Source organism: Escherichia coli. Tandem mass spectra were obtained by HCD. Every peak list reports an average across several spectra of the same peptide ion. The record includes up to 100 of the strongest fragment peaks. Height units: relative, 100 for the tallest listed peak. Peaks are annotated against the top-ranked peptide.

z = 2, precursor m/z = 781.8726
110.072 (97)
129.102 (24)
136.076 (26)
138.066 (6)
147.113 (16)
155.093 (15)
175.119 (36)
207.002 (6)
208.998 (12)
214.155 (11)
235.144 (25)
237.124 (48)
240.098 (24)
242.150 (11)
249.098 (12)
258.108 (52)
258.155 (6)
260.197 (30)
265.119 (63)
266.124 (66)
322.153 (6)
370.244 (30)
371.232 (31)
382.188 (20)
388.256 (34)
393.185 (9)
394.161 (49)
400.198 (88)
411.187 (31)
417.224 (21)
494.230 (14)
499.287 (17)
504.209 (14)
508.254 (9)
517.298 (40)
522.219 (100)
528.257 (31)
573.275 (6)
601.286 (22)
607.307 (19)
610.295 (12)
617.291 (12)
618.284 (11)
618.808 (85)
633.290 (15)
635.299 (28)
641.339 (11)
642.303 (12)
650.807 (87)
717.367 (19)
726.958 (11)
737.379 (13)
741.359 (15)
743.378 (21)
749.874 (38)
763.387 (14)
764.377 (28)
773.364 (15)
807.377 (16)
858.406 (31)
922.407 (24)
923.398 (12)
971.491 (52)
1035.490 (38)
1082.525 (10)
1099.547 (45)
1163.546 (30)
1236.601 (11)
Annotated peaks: 175.119: y1+ +R, 322.153: y2+ +M(ox), 508.254: y4+ +SV, 807.377: y7+ +NNA, 922.407: y8+ +D, 1035.490: y9+ +L, 1163.546: y10+ +Q, 650.807: y11++ +H, 400.198: b3+ +YVH, 528.257: b4+ +Q, 641.339: b5+ +L, 258.155: y2-CH4SO+, 743.378: y7-CH4SO+, 858.406: y8-CH4SO+, 971.491: y9-CH4SO+, 1099.547: y10-CH4SO+, 573.275: y10-H2O++, 1236.601: y11-CH4SO+, 618.808: y11-CH4SO++, 382.188: b3-H2O+, 235.144: a2+, 749.874: precursor-CH4SO++, 773.364: precursor-NH3++, 494.230: internal-HQLD, 110.072: imm(H), 136.076: imm(Y), 923.398: y8+ iso1
Leading candidate: YVHQLDNNASVM(ox)R (confidence 99%)
Mods: oxidation on M12 | Elemental formula: C65H103N21O22S | Calculated monoisotopic mass: 1561.7307 Da | Share of listed intensity explained: 47% | Bond coverage: 8 of 12 | Source protein: Spermidine N(1)-acetyltransferase (speG, P0A951) | Protein's organism: Escherichia coli | Order not shown by the fragments: Y1-V2, N7-A9, S10-V11